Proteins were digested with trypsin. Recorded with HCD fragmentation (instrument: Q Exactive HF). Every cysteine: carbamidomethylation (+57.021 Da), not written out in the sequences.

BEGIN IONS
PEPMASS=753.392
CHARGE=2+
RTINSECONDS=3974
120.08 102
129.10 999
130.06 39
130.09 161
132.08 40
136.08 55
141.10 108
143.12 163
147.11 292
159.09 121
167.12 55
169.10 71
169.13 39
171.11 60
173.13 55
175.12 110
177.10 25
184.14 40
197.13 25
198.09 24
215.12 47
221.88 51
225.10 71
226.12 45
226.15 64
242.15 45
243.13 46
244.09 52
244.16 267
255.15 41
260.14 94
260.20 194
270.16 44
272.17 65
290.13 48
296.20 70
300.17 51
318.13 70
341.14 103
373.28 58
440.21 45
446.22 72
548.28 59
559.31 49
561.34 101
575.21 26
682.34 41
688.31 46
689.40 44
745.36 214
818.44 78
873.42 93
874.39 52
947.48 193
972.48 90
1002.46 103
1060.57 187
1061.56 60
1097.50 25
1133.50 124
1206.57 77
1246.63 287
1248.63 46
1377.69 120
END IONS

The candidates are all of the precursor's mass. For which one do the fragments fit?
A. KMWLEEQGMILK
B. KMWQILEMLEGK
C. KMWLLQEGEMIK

A, namely KMWLEEQGMILK.

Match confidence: 99%
Fragment matches: 129.10 -> y1-H2O, 130.09 -> y1-NH3, 147.11 -> y1, 159.09 -> imm W, 260.14 -> b2, 260.20 -> y2, 373.28 -> y3, 446.22 -> b3, 559.31 -> b4, 561.34 -> y5, 689.40 -> y6, 818.44 -> y7, 947.48 -> y8, 1002.46 -> b8, 1060.57 -> y9, 1133.50 -> b9, 1246.63 -> y10, 1377.69 -> y11